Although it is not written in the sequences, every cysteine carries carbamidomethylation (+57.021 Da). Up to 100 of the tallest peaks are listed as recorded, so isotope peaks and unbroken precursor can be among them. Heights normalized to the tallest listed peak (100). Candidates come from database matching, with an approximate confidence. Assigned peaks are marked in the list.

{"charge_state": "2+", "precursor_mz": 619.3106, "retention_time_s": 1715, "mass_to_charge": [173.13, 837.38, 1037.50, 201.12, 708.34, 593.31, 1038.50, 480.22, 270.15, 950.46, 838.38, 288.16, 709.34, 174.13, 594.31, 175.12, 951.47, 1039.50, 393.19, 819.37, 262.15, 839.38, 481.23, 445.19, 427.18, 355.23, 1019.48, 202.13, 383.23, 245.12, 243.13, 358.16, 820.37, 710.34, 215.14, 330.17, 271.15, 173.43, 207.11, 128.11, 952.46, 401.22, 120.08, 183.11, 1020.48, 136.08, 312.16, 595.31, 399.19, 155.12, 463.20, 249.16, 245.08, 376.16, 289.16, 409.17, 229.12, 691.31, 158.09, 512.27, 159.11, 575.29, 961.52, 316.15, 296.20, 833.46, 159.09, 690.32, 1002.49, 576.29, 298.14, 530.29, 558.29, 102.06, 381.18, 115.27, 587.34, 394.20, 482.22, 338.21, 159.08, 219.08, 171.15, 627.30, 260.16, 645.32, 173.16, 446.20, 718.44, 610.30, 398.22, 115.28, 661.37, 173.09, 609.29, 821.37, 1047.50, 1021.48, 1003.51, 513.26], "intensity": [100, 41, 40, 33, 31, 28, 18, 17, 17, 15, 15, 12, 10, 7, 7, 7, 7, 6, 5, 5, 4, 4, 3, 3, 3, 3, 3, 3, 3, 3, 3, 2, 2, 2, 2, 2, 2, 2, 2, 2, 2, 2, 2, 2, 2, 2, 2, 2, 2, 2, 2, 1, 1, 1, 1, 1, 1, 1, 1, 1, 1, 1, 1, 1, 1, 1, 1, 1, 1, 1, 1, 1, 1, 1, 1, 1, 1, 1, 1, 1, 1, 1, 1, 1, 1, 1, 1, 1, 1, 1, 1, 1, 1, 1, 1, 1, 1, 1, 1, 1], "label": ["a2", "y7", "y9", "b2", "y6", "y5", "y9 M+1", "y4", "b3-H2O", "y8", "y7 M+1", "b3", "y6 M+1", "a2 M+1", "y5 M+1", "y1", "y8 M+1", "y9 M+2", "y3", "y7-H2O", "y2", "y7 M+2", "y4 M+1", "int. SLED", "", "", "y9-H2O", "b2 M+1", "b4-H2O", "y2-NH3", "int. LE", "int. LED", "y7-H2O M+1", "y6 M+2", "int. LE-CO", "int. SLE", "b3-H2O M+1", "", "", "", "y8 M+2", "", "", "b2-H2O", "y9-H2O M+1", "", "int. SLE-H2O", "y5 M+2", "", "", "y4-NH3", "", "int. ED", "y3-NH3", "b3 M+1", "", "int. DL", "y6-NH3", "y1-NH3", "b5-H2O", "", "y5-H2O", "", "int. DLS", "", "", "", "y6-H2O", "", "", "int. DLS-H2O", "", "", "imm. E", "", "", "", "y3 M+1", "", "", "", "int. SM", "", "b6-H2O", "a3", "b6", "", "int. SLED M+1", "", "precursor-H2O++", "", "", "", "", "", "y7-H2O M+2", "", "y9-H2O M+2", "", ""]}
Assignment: SLSLEDLSMSR
Match confidence: firm
Calculated monoisotopic mass: 1236.6020 Da
Mass error: +3.7 ppm
Cleavages seen: 9 of 10
Observed mass: 1236.607 Da
Peptide ends: one end was not made by the enzyme

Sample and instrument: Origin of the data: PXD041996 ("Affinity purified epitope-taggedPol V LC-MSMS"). Species: Arabidopsis thaliana. Digestion was done with trypsin. The measurements used Q Exactive as the mass spectrometer and HCD for fragmentation.